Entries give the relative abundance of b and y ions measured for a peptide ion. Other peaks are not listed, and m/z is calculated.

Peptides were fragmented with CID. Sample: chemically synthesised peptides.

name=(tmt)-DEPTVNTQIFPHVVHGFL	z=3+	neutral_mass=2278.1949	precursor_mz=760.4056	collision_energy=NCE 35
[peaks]
{279.170, 2.4} = y2, {336.192, 2.4} = y3, {345.197, 18.8} = b1, {404.727, 8.2} = y7++, {453.253, 15.3} = y8++, {473.251, 20.0} = y4
{474.240, 20.0} = b2, {526.787, 18.8} = y9++, {571.292, 4.7} = b3, {572.319, 12.9} = y5, {583.329, 9.4} = y10++, {647.359, 11.8} = y11++
{671.388, 11.8} = y6, {672.340, 43.5} = b4, {697.883, 17.7} = y12++, {771.409, 65.9} = b5, {804.438, 4.7} = y14++, {804.915, 16.5} = b12++
{808.446, 15.3} = y7, {854.962, 31.8} = y15++, {885.452, 37.7} = b6, {903.983, 48.2} = b14++, {905.499, 100.0} = y8, {968.010, 5.9} = y17++
{972.512, 42.4} = b15++, {986.499, 10.6} = b7, {1001.023, 18.8} = b16++, {1052.568, 72.9} = y9, {1074.557, 5.9} = b17++, {1114.558, 25.9} = b8
{1165.652, 27.1} = y10, {1227.642, 15.3} = b9, {1293.710, 5.9} = y11, {1374.710, 9.4} = b10, {1394.758, 2.4} = y12

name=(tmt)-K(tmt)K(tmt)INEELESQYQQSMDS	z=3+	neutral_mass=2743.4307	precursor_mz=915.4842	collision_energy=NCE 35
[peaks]
{352.117, 1.0} = y3, {439.149, 2.1} = y4, {472.847, 2.1} = b2++, {529.389, 1.0} = b3++, {567.208, 5.2} = y5, {586.410, 5.2} = b4++
{587.428, 4.2} = b1, {650.931, 5.2} = b5++, {695.266, 3.1} = y6, {715.453, 11.5} = b6++, {771.995, 29.2} = b7++, {836.516, 100.0} = b8++
{858.330, 5.2} = y7, {944.061, 46.9} = b10++, {944.686, 47.9} = b2, {986.388, 1.0} = y8, {1025.593, 49.0} = b11++, {1057.770, 1.0} = b3
{1073.420, 4.2} = y9, {1089.622, 66.7} = b12++, {1153.652, 31.2} = b13++, {1197.168, 22.9} = b14++, {1202.463, 2.1} = y10, {1262.688, 4.2} = b15++
{1315.547, 1.0} = y11

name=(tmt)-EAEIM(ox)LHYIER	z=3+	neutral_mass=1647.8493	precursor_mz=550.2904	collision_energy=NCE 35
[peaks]
{175.119, 10.0} = y1, {304.162, 5.0} = y2, {359.213, 65.0} = b1, {415.730, 13.0} = y6++, {417.246, 28.0} = y3, {430.250, 6.0} = b2
{489.247, 33.0} = y7++, {535.281, 14.0} = b7++, {559.292, 57.0} = b3, {580.309, 100.0} = y4, {610.311, 2.0} = y9++, {616.813, 19.0} = b8++
{645.829, 4.0} = y10++, {672.377, 46.0} = b4, {673.355, 27.0} = b9++, {717.368, 67.0} = y5, {737.876, 40.0} = b10++, {819.412, 26.0} = b5
{830.452, 27.0} = y6, {932.496, 22.0} = b6, {977.487, 3.0} = y7

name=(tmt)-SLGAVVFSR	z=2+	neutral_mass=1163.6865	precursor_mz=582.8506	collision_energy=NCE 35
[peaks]
{175.119, 9.0} = y1, {262.151, 4.0} = y2, {304.182, 1.0} = y5++, {317.202, 28.0} = b1, {409.219, 10.0} = y3, {430.286, 26.0} = b2
{487.308, 12.0} = b3, {508.288, 11.0} = y4, {558.345, 42.0} = b4, {607.356, 11.0} = y5, {657.413, 79.0} = b5, {678.393, 10.0} = y6
{735.415, 52.0} = y7, {756.482, 100.0} = b6, {848.499, 39.0} = y8, {903.550, 39.0} = b7, {990.582, 32.0} = b8

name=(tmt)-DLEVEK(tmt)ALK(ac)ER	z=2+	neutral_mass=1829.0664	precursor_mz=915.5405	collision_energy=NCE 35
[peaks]
{345.197, 9.0} = b1, {458.281, 4.0} = b2, {474.267, 3.0} = y3, {508.327, 6.0} = y6++, {572.848, 2.0} = y7++, {587.351, 19.0} = y4
{622.369, 15.0} = b7++, {658.388, 7.0} = y5, {678.911, 2.0} = b8++, {686.392, 7.0} = b4, {743.446, 100.0} = y10++, {763.963, 11.0} = b9++
{815.435, 12.0} = b5, {828.485, 14.0} = b10++, {1015.646, 13.0} = y6, {1144.689, 8.0} = y7, {1172.693, 5.0} = b6, {1243.730, 14.0} = b7
{1356.814, 4.0} = b8, {1372.800, 4.0} = y9, {1485.884, 6.0} = y10, {1526.919, 2.0} = b9, {1655.962, 9.0} = b10

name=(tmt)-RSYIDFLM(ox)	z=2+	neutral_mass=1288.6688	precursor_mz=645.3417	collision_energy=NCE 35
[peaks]
{279.137, 3.0} = y2, {375.229, 2.0} = b4++, {386.271, 1.0} = b1, {426.206, 5.0} = y3, {432.742, 100.0} = b5++, {506.277, 25.0} = b6++
{541.233, 1.0} = y4, {562.819, 47.0} = b7++, {749.451, 5.0} = b4, {864.478, 20.0} = b5, {1011.546, 9.0} = b6, {1124.630, 12.0} = b7

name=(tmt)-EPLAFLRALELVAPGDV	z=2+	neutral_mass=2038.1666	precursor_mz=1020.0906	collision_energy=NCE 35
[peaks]
{359.213, 8.0} = b1, {387.187, 19.0} = y4, {456.266, 3.0} = b2, {458.225, 15.0} = y5, {569.350, 4.0} = b3, {620.884, 2.0} = b9++
{640.387, 4.0} = b4, {670.377, 1.0} = y7, {685.406, 13.0} = b10++, {735.919, 2.0} = y14++, {741.948, 16.0} = b11++, {787.455, 4.0} = b5
{791.482, 65.0} = b12++, {827.000, 100.0} = b13++, {875.527, 7.0} = b14++, {900.539, 4.0} = b6, {904.038, 9.0} = b15++, {912.504, 3.0} = y9
{961.551, 99.0} = b16++, {983.541, 6.0} = y10, {1056.640, 3.0} = b7, {1139.642, 3.0} = y11, {1240.761, 5.0} = b9, {1252.726, 2.0} = y12
{1369.804, 8.0} = b10, {1399.794, 4.0} = y13, {1470.832, 4.0} = y14, {1482.888, 7.0} = b11, {1581.957, 40.0} = b12, {1583.916, 3.0} = y15
{1652.994, 46.0} = b13, {1680.968, 27.0} = y16